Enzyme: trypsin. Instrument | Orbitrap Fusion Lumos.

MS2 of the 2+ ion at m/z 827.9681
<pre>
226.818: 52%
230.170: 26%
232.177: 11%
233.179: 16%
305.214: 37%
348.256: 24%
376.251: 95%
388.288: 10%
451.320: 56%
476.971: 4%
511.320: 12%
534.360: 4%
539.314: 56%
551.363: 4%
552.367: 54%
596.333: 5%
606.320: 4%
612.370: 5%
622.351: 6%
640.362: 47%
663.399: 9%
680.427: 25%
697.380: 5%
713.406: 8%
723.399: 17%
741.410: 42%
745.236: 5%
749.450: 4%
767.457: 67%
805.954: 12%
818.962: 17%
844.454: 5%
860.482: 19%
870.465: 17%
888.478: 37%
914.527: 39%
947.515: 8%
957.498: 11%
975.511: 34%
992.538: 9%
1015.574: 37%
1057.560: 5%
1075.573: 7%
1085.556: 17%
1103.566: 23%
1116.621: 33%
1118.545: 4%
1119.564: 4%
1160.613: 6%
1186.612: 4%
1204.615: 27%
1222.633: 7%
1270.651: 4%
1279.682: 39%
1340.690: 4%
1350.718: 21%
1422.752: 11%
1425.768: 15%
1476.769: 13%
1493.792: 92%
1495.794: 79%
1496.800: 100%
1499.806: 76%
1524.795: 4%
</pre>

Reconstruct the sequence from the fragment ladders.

The precursor m/z of 827.9681 at charge 2+ translates to a neutral mass of 1653.922 Da.

The y series goes from the C-terminus, and its starting value is water plus a proton (19.018):
y1 451.320: +432.302 = K(+304.21)
y2 552.367: +101.047 = T
y3 680.427: +128.060 = Q
y4 767.457: +87.030 = S
y5 914.527: +147.070 = F
y6 1015.574: +101.047 = T
y7 1116.621: +101.047 = T
y8 1279.682: +163.061 = Y
MH+ minus the last y ion: 375.25 = A with the terminal +304.21

b series | from N-terminus | start H+ (1.007):
b1 376.251: +375.244 = A with the terminal +304.21
b2 539.314: +163.063 = Y
b3 640.362: +101.048 = T
b4 741.410: +101.048 = T
b5 888.478: +147.068 = F
b6 975.511: +87.033 = S
b7 1103.566: +128.055 = Q
b8 1204.615: +101.049 = T
From the end of the b ladder to the whole peptide (MH+, less water): 432.30 = K(+304.21)

The matched peptide is [TMTpro]-AYTTFSQTK[TMTpro], calculated mass 1653.922 Da.

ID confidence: 0.99
Peak labels:
451.320	y_1
552.367	y_2
680.427	y_3
767.457	y_4
914.527	y_5
1015.574	y_6
1116.621	y_7
1279.682	y_8
376.251	b_1
539.314	b_2
640.362	b_3
741.410	b_4
888.478	b_5
975.511	b_6
1103.566	b_7
1204.615	b_8
534.360	y_2-H2O
663.399	y_3-NH3
749.450	y_4-H2O
622.351	b_3-H2O
723.399	b_4-H2O
870.465	b_5-H2O
957.498	b_6-H2O
1085.556	b_7-H2O
1186.612	b_8-H2O
348.256	a_1
511.320	a_2
612.370	a_3
860.482	a_5
947.515	a_6
1075.573	a_7
818.962	precursor-H2O(2+)
305.214	intact tag